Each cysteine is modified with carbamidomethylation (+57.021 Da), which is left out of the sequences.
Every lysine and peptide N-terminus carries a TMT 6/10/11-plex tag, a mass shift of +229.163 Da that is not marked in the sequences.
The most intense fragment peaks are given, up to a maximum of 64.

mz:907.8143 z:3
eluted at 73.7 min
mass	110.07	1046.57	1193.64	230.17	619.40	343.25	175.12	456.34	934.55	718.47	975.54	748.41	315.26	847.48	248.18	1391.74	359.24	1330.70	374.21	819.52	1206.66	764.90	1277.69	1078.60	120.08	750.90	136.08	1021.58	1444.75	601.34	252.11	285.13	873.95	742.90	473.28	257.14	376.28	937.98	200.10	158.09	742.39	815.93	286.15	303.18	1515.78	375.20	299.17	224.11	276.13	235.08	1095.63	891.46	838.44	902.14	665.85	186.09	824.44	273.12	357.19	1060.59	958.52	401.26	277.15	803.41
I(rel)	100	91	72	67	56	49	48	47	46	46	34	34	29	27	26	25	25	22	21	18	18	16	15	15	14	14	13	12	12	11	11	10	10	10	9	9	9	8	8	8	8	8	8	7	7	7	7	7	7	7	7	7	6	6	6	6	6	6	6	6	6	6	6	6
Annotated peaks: 175.12 -> y1, 303.18 -> y2, 374.21 -> y3, 473.28 -> y4, 601.34 -> y5, 748.41 -> y6, 847.48 -> y7, 975.54 -> y8, 1046.57 -> y9, 1193.64 -> y10, 1330.70 -> y11, 665.85 -> y11 2+, 1444.75 -> y12, 1515.78 -> y13, 343.25 -> b1, 456.34 -> b2, 619.40 -> b3, 718.47 -> b4, 819.52 -> b5, 934.55 -> b6, 1021.58 -> b7, 1078.60 -> b8, 1206.66 -> b9, 1277.69 -> b10, 1391.74 -> b11, 764.90 -> b12 2+, 838.44 -> b13 2+, 873.95 -> b14 2+, 937.98 -> b15 2+, 158.09 -> y1-NH3, 286.15 -> y2-NH3, 357.19 -> y3-NH3, 958.52 -> y8-NH3, 1060.59 -> b8-H2O, 315.26 -> a1, 902.14 -> p-NH3 3+, 186.09 -> GQ internal, 200.10 -> QA internal, 224.11 -> NH-CO internal, 252.11 -> NH internal, 257.14 -> HF-CO internal, 273.12 -> SGQ internal, 276.13 -> FQ internal, 277.15 -> IY internal, 285.13 -> HF internal, 299.17 -> AQV internal, 375.20 -> QVF internal, 110.07 -> Imm-H, 120.08 -> Imm-F, 136.08 -> Imm-Y, 230.17 -> intact tag
Candidate: IIYVTDSGQANHFAQVFQVAQR
Assignment confidence: 99%
Chemical formula: C120[13C]4H190N33[15N]O35 | Monoisotopic mass: 2720.4237 Da | Precursor mass error: -1.0 ppm | Cleavages seen: 21 of 21 | Order not fixed by the main ion series: none

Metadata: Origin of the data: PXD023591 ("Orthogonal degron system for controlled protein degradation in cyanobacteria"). The analysed material came from Synechococcus elongatus PCC 7942 = FACHB-805. Experimental condition: strain: PCC 7942; method: TMT labelling, nanoLC-MS/MS Q Exactive HF-X, HCD DDA; mixed conditions: uninduced, 2 h induced, 4 h induced degron system (3 replicates each). The proteins were cleaved with trypsin.